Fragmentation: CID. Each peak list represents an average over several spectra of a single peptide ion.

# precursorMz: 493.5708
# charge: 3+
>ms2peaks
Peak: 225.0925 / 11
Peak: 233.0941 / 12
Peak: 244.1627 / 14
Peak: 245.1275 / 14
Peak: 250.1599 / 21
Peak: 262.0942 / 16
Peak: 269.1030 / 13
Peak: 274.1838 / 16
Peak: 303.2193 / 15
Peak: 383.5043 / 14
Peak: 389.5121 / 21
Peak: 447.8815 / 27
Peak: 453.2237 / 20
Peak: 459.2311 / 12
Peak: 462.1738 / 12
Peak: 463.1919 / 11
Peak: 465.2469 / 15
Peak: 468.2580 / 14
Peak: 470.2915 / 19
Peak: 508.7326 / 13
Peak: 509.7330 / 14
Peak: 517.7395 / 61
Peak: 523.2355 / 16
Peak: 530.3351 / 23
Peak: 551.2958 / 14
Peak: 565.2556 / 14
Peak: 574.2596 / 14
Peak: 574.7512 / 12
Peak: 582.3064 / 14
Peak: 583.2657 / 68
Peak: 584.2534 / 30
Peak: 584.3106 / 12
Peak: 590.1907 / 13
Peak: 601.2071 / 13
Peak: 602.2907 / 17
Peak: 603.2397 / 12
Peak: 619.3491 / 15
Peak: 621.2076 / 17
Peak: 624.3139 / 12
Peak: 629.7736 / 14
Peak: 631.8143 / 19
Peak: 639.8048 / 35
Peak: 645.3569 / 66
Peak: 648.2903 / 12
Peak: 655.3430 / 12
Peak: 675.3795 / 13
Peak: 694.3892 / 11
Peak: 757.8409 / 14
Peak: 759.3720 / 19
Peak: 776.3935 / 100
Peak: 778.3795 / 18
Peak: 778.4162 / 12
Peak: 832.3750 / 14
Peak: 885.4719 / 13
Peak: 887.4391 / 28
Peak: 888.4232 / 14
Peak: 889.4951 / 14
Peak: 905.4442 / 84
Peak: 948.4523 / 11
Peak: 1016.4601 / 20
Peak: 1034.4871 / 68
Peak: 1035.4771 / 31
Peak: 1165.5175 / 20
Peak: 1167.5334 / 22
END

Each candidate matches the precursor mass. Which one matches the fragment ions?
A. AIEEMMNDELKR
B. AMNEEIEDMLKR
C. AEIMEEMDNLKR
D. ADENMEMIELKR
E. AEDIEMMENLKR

C, AEIMEEMDNLKR. b and y ions matched in the spectrum: 6 for A, 2 for B, 12 for C, 2 for D and 4 for E.

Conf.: high
Peaks accounted for:
303.2193  y2
530.3351  y4
645.3569  y5
776.3935  y6
905.4442  y7
453.2237  y7++
1034.4871  y8
517.7395  y8++
1165.5175  y9
583.2657  y9++
639.8048  y10++
574.2596  b5
759.3720  y6-NH3
887.4391  y7-H2O
888.4232  y7-NH3
1016.4601  y8-H2O
508.7326  y8-H2O++
574.7512  y9-NH3++
245.1275  int IM
1035.4771  y8 isotope